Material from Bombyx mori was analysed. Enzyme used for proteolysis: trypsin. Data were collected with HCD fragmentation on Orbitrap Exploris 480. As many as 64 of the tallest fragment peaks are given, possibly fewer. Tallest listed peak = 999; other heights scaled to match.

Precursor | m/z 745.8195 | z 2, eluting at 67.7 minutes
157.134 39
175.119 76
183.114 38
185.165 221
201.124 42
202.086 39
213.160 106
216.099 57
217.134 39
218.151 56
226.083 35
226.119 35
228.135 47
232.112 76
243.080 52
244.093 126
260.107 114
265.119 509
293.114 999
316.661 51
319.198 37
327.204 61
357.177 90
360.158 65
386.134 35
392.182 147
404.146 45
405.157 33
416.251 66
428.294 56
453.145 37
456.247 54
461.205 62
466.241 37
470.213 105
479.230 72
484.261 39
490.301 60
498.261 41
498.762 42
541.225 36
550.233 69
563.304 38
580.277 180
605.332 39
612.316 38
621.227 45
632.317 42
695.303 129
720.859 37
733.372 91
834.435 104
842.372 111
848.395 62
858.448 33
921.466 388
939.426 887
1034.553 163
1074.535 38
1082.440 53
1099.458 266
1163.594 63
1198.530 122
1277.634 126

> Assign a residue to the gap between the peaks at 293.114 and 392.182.
The gap comes to 99.068. The residue that fits is valine (V), residue mass 99.068.

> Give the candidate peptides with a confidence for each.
{"YEVC(+57.02)PFDTC(+57.02)TAK": "confident, 99%"}

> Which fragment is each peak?
201.124 is y2-NH3, 218.151 is y2, 232.112 is VC(+57.02)-CO internal, 260.107 is VC(+57.02) internal, 265.119 is a2, 293.114 is b2, 319.198 is y3, 360.158 is PFD internal, 392.182 is b3, 405.157 is C(+57.02)PF internal, 461.205 is PFDT internal, 470.213 is y8(2+), 479.230 is y4, 541.225 is y9-H2O(2+), 550.233 is y9(2+), 580.277 is y5, 695.303 is y6, 842.372 is y7, 939.426 is y8, 1099.458 is y9, 1198.530 is y10

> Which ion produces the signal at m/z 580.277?
For m/z 580.277, the assignment is y5: the last 5 residues (TCTAK), charge 1+.

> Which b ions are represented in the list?
b2 and b3.